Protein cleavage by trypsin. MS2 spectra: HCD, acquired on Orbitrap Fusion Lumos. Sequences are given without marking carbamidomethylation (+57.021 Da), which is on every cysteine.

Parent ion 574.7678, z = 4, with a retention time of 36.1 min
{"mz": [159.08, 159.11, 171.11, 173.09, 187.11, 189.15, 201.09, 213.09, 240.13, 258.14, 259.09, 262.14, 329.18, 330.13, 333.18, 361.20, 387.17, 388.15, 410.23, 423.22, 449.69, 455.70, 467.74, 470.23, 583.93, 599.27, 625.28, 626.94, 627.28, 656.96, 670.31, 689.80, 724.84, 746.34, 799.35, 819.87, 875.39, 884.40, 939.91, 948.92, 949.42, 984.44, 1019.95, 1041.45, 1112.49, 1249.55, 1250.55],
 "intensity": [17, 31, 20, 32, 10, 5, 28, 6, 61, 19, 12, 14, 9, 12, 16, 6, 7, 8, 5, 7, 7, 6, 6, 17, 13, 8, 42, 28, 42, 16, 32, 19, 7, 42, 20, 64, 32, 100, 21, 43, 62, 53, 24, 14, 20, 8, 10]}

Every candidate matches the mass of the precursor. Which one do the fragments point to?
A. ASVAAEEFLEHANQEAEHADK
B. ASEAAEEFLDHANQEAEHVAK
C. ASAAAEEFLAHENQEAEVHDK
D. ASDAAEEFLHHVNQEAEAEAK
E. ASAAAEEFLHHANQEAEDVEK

Answer: A

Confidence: 0.99
What each peak is: 262.14 -> y2 +DK, 333.18 -> y3 +A, 470.23 -> y4 +H, 599.27 -> y5 +E, 670.31 -> y6 +A, 799.35 -> y7 +E, 1041.45 -> y9 +NQ, 1112.49 -> y10 +A, 1249.55 -> y11 +H, 625.28 -> y11^2, 689.80 -> y12^2 +E, 746.34 -> y13^2 +L, 819.87 -> y14^2 +F, 884.40 -> y15^2 +E, 948.92 -> y16^2 +E, 984.44 -> y17^2 +A, 1019.95 -> y18^2 +A, 159.08 -> b2 +AS, 258.14 -> b3 +V, 329.18 -> b4 +A, 455.70 -> y8-NH3^2, 875.39 -> y15-H2O^2, 939.91 -> y16-H2O^2, 240.13 -> b3-H2O, 159.11 -> int SV-CO, 171.11 -> int VA, 173.09 -> int AE-CO, 187.11 -> int SV, 201.09 -> int AE, 259.09 -> int EE, 330.13 -> int AEE, 949.42 -> y16^2 isotope, 1250.55 -> y11 isotope